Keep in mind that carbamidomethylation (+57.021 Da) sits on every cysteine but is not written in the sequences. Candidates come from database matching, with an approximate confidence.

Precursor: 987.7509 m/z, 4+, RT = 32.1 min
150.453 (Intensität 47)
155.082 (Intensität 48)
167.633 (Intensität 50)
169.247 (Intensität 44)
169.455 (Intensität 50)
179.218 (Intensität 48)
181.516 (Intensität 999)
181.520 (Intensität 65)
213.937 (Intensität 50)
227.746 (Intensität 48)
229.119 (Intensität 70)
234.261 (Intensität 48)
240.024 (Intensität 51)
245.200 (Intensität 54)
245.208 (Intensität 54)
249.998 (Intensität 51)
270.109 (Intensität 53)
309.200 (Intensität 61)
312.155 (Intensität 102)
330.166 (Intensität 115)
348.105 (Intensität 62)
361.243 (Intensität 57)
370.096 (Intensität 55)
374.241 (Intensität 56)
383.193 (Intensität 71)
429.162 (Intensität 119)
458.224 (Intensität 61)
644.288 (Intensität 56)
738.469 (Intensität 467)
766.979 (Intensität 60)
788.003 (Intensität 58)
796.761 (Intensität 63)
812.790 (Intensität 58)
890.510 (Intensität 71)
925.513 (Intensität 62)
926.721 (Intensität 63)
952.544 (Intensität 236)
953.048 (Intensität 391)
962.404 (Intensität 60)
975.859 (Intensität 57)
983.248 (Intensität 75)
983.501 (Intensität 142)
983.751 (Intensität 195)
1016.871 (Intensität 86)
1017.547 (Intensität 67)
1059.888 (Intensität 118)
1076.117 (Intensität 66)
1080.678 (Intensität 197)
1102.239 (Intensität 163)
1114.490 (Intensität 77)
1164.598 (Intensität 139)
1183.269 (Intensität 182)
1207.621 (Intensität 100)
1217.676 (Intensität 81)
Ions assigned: 374.241 y3+ +VQK, 1080.678 y10+, 738.469 y14++, 952.544 y18++, 1102.239 y33+++, 1183.269 y36+++ +GGE, 229.119 b2+ +LD, 330.166 b3+ +T, 458.224 b5+ +AG, 644.288 b7+ +GE, 312.155 b3-H2O+, 383.193 b4-H2O+, 983.248 parent-H2O++++, 983.501 parent-NH3++++, 270.109 internal DPG, 429.162 internal PSED, 953.048 y18++ 13C, 983.751 parent-NH3++++ 13C
Top hit: LDTAGGEGAEGGGAEDKPDAFVPSEDPGIKPVVQLAVVQK
Confidence: about even
Neutral mass: 3946.974 Da

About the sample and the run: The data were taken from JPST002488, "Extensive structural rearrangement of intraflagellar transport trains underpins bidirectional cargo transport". The sample originates from Chlamydomonas reinhardtii. Conditions of this sample: strain: CC-4422 (dhc1b-3, mt+); genotype: dhc1b-3 temperature-sensitive dynein-2 heavy chain mutant; material: cilia; treatment: 34 °C for 10 hours, in situ DSSO cross-linking; medium: Tris-acetate-phosphate (TAP); extract: DSSO cross-linked peptides, size exclusion chromatography fraction; fraction: SEC B2. Cleavage enzyme: trypsin. Recorded on Orbitrap Eclipse.